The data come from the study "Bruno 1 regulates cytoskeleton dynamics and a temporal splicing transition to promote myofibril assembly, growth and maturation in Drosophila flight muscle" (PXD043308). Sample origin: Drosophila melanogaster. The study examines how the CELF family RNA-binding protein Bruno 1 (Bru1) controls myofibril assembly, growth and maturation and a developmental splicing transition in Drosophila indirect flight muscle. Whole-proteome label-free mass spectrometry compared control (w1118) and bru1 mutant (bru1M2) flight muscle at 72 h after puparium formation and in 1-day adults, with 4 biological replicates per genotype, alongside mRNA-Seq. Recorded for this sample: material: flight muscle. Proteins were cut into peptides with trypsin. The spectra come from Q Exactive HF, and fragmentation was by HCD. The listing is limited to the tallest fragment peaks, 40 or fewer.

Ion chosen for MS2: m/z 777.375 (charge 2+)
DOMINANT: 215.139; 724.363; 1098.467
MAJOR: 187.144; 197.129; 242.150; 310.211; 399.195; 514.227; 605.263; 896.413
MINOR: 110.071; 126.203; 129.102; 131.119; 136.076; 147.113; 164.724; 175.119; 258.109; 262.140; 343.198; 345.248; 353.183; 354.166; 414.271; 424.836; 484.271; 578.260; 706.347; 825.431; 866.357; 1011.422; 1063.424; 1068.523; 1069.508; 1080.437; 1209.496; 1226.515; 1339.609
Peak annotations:
  147.11 y(1) +K
  262.14 y(2) +D
  399.20 y(3) +H
  514.23 y(4) +D
  724.36 y(6) +PI
  896.41 y(8) +GD
  1011.42 y(9) +D
  1098.47 y(10) +S
  1226.52 y(11) +Q
  1339.61 y(12) +I
  215.14 b(2) +IT
  129.10 y(1)-H2O
  706.35 y(6)-H2O
  1209.50 y(11)-NH3
  605.26 y(11)-NH3²⁺
  197.13 b(2)-H2O
  310.21 b(3)-H2O
  187.14 a(2)
  242.15 internal IQ
  343.20 internal TIQ
  578.26 internal PIDHD
  110.07 H immonium
First choice: ITIQSDGDPIDHDK
Assignment confidence: 0.99
Mods: none | Matched intensity: 82% | Bonds covered: 10 of 13 | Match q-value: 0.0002 | Neutral mass: 1552.735 Da | Order taken from the database: I1-T2, G7-D8, P9-I10